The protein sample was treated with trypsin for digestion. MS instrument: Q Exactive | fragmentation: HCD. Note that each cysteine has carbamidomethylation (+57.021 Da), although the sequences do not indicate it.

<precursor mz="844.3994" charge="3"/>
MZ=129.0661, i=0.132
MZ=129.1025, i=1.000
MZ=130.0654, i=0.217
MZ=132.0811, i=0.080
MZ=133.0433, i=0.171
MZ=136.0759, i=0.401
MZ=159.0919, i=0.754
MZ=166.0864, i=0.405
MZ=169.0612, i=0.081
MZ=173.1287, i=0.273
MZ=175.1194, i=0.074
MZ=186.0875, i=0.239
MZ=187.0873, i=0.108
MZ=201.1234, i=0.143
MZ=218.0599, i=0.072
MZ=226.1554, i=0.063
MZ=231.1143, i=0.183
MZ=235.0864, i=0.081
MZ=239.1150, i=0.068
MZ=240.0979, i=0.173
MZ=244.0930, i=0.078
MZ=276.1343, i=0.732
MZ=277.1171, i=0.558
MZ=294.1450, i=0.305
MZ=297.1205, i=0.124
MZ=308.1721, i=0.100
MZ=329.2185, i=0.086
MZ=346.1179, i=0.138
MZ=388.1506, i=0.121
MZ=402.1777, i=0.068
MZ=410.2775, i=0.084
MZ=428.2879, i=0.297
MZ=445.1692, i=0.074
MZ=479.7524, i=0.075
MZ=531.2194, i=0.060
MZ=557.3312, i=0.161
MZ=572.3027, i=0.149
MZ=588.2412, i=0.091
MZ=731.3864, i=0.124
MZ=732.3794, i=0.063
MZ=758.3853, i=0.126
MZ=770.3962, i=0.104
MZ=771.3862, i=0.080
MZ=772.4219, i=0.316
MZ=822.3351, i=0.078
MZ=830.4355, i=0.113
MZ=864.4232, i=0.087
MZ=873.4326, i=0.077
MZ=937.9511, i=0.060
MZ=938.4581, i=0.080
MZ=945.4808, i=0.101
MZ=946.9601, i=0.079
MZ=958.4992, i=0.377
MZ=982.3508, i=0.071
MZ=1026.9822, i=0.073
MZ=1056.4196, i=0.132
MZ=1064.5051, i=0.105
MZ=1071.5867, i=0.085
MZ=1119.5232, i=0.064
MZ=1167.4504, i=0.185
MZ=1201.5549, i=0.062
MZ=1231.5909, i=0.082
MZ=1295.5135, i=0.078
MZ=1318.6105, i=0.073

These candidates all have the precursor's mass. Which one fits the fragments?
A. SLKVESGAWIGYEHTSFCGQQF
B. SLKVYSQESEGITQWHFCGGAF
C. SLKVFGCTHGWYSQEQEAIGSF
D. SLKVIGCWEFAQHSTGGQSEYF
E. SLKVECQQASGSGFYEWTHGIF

(A)
Series b and y, matched ions: 14 for A, 6 for B, 4 for C, 4 for D and 5 for E.

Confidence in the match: 0.99
Fragment ions: 129.0661 [internal-GA]; 133.0433 [immonium C(cam)]; 136.0759 [immonium Y]; 159.0919 [immonium W]; 166.0864 [y_1]; 173.1287 [a_2]; 186.0875 [internal-GQ]; 201.1234 [b_2]; 218.0599 [internal-CG]; 239.1150 [internal-HT]; 276.1343 [y_2-H2O]; 277.1171 [y_2-NH3]; 294.1450 [y_2]; 329.2185 [b_3]; 346.1179 [internal-CGQ]; 402.1777 [internal-SGAW]; 410.2775 [b_4-H2O]; 428.2879 [b_4]; 479.7524 [b_9²⁺]; 531.2194 [internal-YEHT]; 557.3312 [b_5]; 772.4219 [b_8]; 864.4232 [b_16-H2O²⁺]; 873.4326 [b_16²⁺]; 937.9511 [b_17-H2O²⁺]; 938.4581 [b_17-NH3²⁺]; 946.9601 [b_17²⁺]; 958.4992 [b_9]; 1026.9822 [b_18²⁺]; 1071.5867 [b_10]; 1119.5232 [b_20²⁺]